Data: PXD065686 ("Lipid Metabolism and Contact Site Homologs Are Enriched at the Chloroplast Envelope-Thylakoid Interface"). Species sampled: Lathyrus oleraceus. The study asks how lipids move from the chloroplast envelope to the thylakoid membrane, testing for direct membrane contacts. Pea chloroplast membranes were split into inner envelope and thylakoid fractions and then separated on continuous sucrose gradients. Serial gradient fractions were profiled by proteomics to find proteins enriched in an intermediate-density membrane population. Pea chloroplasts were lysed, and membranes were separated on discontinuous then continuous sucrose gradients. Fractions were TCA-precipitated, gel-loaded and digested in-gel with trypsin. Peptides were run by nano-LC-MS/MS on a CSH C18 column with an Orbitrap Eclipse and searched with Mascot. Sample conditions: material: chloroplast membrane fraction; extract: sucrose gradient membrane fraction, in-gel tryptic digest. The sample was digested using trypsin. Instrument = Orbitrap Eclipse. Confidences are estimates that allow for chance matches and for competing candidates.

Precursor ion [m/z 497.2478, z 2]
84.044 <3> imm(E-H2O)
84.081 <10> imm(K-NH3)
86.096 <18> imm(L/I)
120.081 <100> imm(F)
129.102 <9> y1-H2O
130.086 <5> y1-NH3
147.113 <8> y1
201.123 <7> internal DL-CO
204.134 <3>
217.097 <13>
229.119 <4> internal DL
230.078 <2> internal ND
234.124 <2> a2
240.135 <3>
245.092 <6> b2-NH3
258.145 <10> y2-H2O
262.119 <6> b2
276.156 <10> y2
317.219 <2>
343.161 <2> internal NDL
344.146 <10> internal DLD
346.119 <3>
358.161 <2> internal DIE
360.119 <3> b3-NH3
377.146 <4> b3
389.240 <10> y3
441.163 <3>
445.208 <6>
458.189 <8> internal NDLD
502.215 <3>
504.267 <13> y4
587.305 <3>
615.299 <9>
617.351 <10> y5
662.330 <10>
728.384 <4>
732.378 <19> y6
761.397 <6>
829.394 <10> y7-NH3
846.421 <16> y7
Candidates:
#1 FNDLDIEK (99%)
Chemical formula: C44H68N10O16
Calculated monoisotopic mass: 992.4815 Da
Mass error: -0.4 ppm
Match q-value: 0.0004
Taxon: Pisum sativum
Residues the ladder does not order: none